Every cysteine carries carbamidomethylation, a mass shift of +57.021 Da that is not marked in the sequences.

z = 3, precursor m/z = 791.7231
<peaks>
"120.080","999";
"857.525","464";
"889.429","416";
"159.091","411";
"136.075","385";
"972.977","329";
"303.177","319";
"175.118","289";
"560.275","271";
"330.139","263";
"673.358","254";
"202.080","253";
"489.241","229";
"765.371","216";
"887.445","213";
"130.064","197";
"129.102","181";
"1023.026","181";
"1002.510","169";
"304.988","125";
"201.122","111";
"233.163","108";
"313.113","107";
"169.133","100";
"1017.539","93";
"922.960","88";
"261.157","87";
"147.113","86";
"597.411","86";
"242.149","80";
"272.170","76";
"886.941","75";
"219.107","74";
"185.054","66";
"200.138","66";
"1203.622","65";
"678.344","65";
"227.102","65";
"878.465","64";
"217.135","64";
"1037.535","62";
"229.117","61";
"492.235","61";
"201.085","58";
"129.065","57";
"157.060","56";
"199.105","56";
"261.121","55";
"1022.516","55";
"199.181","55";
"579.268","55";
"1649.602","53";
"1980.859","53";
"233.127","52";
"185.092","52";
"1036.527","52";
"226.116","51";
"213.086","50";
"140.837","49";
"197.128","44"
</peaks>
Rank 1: SNQVTAPEYVFLISELAGEQR, carrying a sodium ion in place of a proton (+21.982 Da) at an undetermined site (confidence 90%)
Protein match: Protein strawberry notch homolog 1 (Sbno1, Q689Z5); Measured neutral mass: 2372.147 Da
Identified fragments: [(120.080, "Imm-F"), (129.065, "internal AG"), (136.075, "Imm-Y"), (175.118, "y1"), (185.054, "b2-17"), (201.122, "internal VT"), (202.080, "b2"), (233.163, "internal FL-28"), (242.149, "internal LAG"), (261.157, "internal FL"), (303.177, "y2"), (313.113, "b3-17"), (330.139, "b3"), (489.241, "y4"), (560.275, "y5"), (673.358, "y6"), (886.941, "y15^2"), (889.429, "y8"), (972.977, "y17^2"), (1002.510, "y9"), (1022.516, "y18^2")]

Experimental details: Material from Mus musculus was analysed. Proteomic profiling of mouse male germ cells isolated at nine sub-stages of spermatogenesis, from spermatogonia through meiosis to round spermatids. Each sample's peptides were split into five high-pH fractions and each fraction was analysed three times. Sample conditions: material: male germ cells; fraction: fraction 2. Enzyme: trypsin. Acquisition details: instrument Q Exactive HF, fragmentation HCD.